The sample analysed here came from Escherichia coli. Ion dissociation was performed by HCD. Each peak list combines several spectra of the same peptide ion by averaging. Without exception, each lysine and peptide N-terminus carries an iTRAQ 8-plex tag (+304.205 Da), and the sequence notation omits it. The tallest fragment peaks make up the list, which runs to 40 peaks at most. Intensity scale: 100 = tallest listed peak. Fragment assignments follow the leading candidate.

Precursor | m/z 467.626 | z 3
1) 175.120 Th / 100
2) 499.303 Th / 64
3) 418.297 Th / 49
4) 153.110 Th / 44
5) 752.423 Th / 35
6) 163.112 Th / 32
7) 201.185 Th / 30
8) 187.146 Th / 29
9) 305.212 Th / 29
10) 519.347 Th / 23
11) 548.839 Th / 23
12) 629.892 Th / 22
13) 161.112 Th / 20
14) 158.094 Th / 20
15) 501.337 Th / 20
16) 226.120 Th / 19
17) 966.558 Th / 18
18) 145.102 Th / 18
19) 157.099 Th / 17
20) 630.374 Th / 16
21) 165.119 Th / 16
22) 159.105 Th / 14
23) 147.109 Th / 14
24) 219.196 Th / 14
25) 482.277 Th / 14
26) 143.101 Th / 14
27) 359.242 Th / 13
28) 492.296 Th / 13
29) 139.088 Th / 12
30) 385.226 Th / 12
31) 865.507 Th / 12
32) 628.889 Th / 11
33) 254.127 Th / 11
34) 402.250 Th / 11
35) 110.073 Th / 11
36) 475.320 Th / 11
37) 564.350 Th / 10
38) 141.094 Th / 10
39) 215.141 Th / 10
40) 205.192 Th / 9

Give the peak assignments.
[(175.120, "y1 +R"), (402.250, "y3 +QV"), (499.303, "y4 +P"), (385.226, "y6(2+) +NR"), (492.296, "y8(2+) +TI"), (418.297, "b1 +I"), (519.347, "b2 +T"), (564.350, "b7(2+)"), (158.094, "y1-NH3"), (482.277, "y4-NH3"), (752.423, "y6-NH3"), (865.507, "y7-NH3"), (966.558, "y8-NH3"), (501.337, "b2-H2O"), (187.146, "internal TI-CO"), (215.141, "internal TI"), (226.120, "internal PQ"), (305.212, "whole tag")]

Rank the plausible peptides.
ITINRPQVR - confident